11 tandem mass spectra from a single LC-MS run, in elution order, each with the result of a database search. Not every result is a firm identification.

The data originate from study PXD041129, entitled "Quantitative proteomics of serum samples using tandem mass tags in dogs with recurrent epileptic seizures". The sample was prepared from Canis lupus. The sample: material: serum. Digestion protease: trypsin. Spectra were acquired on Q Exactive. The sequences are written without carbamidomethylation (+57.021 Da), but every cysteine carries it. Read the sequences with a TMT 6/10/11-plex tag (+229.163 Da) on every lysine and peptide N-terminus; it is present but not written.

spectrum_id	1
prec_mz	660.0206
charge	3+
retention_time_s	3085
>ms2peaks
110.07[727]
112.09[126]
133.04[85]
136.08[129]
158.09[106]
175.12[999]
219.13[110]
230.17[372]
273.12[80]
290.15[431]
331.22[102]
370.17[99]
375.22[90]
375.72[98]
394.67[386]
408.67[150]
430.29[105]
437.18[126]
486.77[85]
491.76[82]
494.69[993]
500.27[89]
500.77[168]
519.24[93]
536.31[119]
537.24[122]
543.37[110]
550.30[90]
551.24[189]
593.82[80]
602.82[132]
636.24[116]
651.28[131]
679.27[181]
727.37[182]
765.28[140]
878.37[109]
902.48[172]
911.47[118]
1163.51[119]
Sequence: TVIYSTNSRPSGVPDR (60%) / TLIYSSSNRPSGVPDR (30%)
The evidence is split between these peptides.
What each peak is for the first candidate: {"112.09": "immonium R-NH3", "136.08": "immonium Y", "158.09": "y1-NH3", "175.12": "y1", "230.17": "whole tag", "273.12": "y2-NH3", "290.15": "y2", "331.22": "b1", "370.17": "y3-NH3", "430.29": "b2", "543.37": "b3", "727.37": "y7", "902.48": "b15^2+"}
Looks chimeric with: ECCHGDLLECADDR, charge 3, m/z 660.28; its peaks: b2 519.24, y5 636.24, b3 679.27, y6 765.28, y7 878.37

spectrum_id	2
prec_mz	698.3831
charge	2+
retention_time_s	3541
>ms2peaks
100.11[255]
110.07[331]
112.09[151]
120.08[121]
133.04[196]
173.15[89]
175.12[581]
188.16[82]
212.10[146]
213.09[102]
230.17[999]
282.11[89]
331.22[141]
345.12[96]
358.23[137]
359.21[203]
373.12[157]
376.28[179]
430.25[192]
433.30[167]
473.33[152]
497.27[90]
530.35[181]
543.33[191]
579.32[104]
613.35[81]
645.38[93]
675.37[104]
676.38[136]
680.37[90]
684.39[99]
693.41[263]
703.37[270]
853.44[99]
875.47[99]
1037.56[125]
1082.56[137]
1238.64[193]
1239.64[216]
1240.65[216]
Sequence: EALCPPPNIR (99%)
What each peak is: {"112.09": "immonium R-NH3", "133.04": "immonium C(cam)", "175.12": "y1", "230.17": "whole tag", "331.22": "a1", "359.21": "b1", "430.25": "b2", "543.33": "b3", "579.32": "y5-NH3", "675.37": "a4", "676.38": "y6-NH3", "693.41": "y6", "703.37": "b4", "853.44": "y7", "1037.56": "y9"}

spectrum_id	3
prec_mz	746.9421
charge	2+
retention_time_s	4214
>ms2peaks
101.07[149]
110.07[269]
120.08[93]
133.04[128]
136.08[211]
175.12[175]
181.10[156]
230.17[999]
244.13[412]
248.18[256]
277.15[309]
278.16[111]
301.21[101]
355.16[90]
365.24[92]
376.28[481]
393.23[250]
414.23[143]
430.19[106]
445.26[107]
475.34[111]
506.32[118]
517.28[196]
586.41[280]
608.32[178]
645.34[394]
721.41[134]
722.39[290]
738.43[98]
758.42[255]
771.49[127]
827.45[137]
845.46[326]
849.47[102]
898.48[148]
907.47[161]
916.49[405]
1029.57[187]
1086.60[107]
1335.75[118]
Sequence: YITDANPLK (99%)
What each peak is: {"136.08": "immonium Y", "230.17": "whole tag", "365.24": "a1", "376.28": "y1", "393.23": "b1", "506.32": "b2", "586.41": "y3", "722.39": "b4", "738.43": "parent-NH3^2+", "771.49": "y5", "907.47": "b6"}

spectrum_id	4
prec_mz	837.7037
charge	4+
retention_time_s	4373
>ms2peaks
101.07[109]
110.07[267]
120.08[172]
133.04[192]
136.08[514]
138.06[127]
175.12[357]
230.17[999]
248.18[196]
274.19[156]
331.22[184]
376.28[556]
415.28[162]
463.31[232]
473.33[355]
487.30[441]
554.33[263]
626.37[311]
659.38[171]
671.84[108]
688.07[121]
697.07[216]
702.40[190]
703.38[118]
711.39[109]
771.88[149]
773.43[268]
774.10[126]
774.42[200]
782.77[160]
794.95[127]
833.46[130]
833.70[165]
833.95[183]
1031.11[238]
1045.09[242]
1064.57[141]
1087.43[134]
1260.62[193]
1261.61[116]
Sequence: KLEYDQTLRPICLPCTQATNQALR (90%)
What each peak is: {"101.07": "immonium Q", "133.04": "immonium C(cam)", "136.08": "immonium Y", "175.12": "y1", "230.17": "whole tag", "415.28": "b3^2+", "487.30": "y4", "554.33": "b5^2+", "659.38": "b12^3+", "697.07": "b13^3+", "702.40": "y6", "773.43": "y7", "782.77": "b15^3+", "794.95": "b9-NH3^2+", "833.46": "parent-NH3^4+", "1045.09": "b13^2+"}

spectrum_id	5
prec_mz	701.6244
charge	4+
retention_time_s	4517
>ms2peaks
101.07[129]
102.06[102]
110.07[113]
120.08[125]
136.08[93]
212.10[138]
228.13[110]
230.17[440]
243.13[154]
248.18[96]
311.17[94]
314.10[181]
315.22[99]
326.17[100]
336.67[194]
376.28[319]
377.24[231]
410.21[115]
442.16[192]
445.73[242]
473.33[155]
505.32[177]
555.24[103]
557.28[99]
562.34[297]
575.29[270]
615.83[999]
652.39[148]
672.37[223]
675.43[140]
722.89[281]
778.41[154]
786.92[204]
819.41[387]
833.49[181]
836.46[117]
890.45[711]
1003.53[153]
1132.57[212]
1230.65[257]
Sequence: EESPFALEVQTLPQTCDRPK (99%)
What each peak is: {"101.07": "immonium Q", "102.06": "immonium E", "120.08": "immonium F", "228.13": "VQ internal", "230.17": "whole tag", "243.13": "LE internal", "315.22": "y3^2+", "376.28": "y1", "473.33": "y2", "557.28": "b3-H2O", "575.29": "b3", "615.83": "y8^2+", "672.37": "y9^2+", "722.89": "y10^2+", "778.41": "y11-NH3^2+", "786.92": "y11^2+", "819.41": "b5", "836.46": "y12^2+", "890.45": "b6", "1003.53": "b7", "1132.57": "b8", "1230.65": "y8"}

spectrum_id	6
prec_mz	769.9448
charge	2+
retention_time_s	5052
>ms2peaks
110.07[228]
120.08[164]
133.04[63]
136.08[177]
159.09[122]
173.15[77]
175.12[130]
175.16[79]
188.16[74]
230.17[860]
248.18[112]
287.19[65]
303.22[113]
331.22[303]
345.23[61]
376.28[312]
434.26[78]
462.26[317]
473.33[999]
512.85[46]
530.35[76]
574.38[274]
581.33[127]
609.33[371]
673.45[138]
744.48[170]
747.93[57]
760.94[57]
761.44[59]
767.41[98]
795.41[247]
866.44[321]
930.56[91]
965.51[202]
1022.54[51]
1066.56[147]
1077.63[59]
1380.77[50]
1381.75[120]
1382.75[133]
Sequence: TMFWAVTPK (99%)
What each peak is: {"120.08": "immonium F", "159.09": "immonium W", "230.17": "whole tag", "303.22": "a1", "331.22": "b1", "376.28": "y1", "434.26": "a2", "462.26": "b2", "473.33": "y2", "574.38": "y3", "581.33": "a3", "609.33": "b3", "673.45": "y4", "744.48": "y5", "760.94": "parent-H2O^2+", "761.44": "parent-NH3^2+", "767.41": "a4", "795.41": "b4", "866.44": "b5", "930.56": "y6", "965.51": "b6", "1066.56": "b7", "1077.63": "y7"}

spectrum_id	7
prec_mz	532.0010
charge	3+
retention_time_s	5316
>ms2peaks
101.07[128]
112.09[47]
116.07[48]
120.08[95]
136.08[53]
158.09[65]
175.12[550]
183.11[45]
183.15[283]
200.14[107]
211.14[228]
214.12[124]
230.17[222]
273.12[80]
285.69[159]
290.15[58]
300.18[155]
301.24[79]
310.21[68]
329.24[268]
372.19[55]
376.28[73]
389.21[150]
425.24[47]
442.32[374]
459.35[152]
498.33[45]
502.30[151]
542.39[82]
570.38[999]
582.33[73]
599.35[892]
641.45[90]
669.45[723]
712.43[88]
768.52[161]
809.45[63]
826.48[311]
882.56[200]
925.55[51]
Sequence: VLQVVNLPIVDR (99%)
What each peak is: {"101.07": "immonium Q", "112.09": "immonium R-NH3", "158.09": "y1-NH3", "175.12": "y1", "183.15": "LP-CO internal", "211.14": "LP internal", "214.12": "VN internal", "230.17": "whole tag", "273.12": "y2-NH3", "290.15": "y2", "300.18": "y5^2+", "301.24": "a1", "310.21": "PIV internal", "329.24": "b1", "372.19": "y3-NH3", "389.21": "y3", "425.24": "PIVD internal", "442.32": "b2", "502.30": "y4", "542.39": "a3", "570.38": "b3", "582.33": "y5-NH3", "599.35": "y5", "641.45": "a4", "669.45": "b4", "712.43": "y6", "768.52": "b5", "809.45": "y7-NH3", "826.48": "y7", "882.56": "b6", "925.55": "y8"}

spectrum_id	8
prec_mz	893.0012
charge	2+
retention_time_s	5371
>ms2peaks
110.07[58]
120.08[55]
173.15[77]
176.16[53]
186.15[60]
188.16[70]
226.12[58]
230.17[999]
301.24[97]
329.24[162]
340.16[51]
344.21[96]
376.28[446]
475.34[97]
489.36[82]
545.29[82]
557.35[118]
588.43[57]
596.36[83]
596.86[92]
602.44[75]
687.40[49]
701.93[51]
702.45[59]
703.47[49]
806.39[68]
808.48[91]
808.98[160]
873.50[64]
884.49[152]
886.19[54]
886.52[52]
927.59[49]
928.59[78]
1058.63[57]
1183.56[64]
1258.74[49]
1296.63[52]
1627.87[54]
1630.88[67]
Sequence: NSNFNFTELLK (99%)
What each peak is: {"120.08": "immonium F", "230.17": "whole tag", "344.21": "b1", "376.28": "y1", "489.36": "y2", "545.29": "b3", "602.44": "y3", "806.39": "b5", "884.49": "parent-NH3^2+", "1183.56": "b8", "1296.63": "b9"}

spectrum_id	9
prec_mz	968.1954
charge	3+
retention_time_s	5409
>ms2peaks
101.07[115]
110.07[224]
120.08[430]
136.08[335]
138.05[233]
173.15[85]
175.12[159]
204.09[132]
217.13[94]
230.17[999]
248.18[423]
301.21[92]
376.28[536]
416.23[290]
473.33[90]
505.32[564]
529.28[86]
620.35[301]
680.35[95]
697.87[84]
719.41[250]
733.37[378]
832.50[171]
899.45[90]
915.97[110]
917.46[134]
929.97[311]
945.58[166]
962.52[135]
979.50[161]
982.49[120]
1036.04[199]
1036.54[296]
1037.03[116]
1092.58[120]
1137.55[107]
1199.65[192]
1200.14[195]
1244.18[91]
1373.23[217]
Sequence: ADTYYRPGLPFYGQVLLVDEK (99%)
What each peak is: {"101.07": "immonium Q", "120.08": "immonium F", "136.08": "immonium Y", "230.17": "whole tag", "301.21": "b1", "376.28": "y1", "416.23": "b2", "505.32": "y2", "620.35": "y3", "680.35": "b4", "719.41": "y4", "832.50": "y5", "929.97": "b14^2+", "945.58": "y6", "962.52": "parent-NH3^3+", "979.50": "b15^2+", "982.49": "b6-NH3", "1036.04": "b16^2+", "1036.54": "b16^2+ iso1", "1092.58": "b17^2+", "1199.65": "b19^2+", "1244.18": "y19^2+"}

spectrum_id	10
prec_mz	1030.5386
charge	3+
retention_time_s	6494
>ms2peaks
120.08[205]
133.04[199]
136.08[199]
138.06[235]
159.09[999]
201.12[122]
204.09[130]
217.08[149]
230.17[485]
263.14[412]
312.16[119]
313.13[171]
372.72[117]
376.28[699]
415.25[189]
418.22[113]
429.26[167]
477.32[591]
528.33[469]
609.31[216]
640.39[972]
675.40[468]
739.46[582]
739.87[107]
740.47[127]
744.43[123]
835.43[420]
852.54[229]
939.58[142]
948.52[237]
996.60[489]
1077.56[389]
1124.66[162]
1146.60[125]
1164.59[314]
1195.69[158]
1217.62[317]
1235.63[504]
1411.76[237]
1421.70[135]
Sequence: NALFCLESAWGSISEAQGSLVYTK (99%)
What each peak is: {"120.08": "immonium F", "133.04": "immonium C(cam)", "136.08": "immonium Y", "159.09": "immonium W", "201.12": "SI internal", "217.08": "ES internal", "230.17": "whole tag", "263.14": "VY internal", "376.28": "y1", "415.25": "b2", "477.32": "y2", "528.33": "b3", "640.39": "y3", "675.40": "b4", "739.46": "y4", "835.43": "b5", "852.54": "y5", "939.58": "y6", "948.52": "b6", "996.60": "y7", "1077.56": "b7", "1124.66": "y8", "1146.60": "b8-H2O", "1164.59": "b8", "1195.69": "y9", "1217.62": "b9-H2O", "1235.63": "b9", "1411.76": "y11", "1421.70": "b10"}

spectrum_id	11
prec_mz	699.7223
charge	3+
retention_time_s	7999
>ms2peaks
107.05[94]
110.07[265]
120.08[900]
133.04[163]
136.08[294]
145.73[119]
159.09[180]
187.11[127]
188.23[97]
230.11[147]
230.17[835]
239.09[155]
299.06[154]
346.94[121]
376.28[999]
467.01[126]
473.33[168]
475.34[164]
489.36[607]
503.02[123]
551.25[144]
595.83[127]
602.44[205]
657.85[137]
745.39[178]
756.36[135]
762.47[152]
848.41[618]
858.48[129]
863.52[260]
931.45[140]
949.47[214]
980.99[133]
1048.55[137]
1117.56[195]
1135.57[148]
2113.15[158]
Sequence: ELSSSDTVSVTCLIK (99%)
What each peak is: {"133.04": "immonium C(cam)", "187.11": "VS internal", "230.17": "whole tag", "376.28": "y1", "489.36": "y2", "602.44": "y3", "762.47": "y4", "848.41": "b6", "863.52": "y5", "931.45": "b7-H2O", "949.47": "b7", "1048.55": "b8", "1117.56": "b9-H2O", "1135.57": "b9"}